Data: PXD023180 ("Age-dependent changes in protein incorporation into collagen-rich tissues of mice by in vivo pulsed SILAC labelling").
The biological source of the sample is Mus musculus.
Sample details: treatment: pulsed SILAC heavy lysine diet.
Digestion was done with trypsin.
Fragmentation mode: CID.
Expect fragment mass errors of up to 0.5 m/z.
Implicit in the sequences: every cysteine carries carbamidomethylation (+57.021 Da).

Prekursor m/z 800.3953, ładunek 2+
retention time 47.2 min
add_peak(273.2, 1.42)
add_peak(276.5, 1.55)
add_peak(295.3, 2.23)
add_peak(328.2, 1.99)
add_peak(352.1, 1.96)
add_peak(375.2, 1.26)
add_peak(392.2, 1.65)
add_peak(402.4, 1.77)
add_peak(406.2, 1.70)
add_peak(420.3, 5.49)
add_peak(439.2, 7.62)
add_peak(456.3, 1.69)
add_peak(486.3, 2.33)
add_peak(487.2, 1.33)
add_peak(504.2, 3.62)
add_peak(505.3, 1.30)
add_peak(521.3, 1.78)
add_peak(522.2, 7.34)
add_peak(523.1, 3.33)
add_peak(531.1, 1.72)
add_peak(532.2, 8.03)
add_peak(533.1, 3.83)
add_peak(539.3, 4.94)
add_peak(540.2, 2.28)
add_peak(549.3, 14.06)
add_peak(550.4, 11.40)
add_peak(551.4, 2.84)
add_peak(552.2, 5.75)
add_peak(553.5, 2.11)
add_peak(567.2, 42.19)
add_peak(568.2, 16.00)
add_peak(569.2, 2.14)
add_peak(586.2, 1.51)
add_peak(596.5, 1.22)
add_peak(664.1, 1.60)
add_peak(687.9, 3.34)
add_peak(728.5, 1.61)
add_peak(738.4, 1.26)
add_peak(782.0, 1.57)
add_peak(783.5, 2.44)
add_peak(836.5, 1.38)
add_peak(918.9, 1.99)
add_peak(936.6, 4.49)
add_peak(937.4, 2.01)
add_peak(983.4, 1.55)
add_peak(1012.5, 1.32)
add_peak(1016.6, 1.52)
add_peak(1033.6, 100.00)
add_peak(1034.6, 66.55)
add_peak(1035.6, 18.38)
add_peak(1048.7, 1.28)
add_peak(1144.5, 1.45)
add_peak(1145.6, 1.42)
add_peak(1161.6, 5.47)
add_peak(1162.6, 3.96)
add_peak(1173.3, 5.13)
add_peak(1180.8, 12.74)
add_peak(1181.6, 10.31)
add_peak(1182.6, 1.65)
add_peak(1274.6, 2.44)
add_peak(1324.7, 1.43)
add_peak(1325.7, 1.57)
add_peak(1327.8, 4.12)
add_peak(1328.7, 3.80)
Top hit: GSQFFPGNNVIYEK
Certainty: 0.99
Mods: none
Formula: C74H106N18O22
Intensity explained: 70%
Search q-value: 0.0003
Taxon: Mus musculus
Neutral mass: 1598.776 Da
Stretches of unproven order: G1-Q3, G7-V10, Y12-K14
Peak labels:
y9	1033.6
y9 isotope	1034.6
b5	567.2
b5 isotope	568.2
b5-H2O	549.3
y10	1180.8
y10 isotope	1181.6
y3	439.2
y4	552.2
b4	420.3
b11	1161.6
a5	539.3
y8	936.6
y11	1327.8
y11 isotope	1328.7
y8 isotope	937.4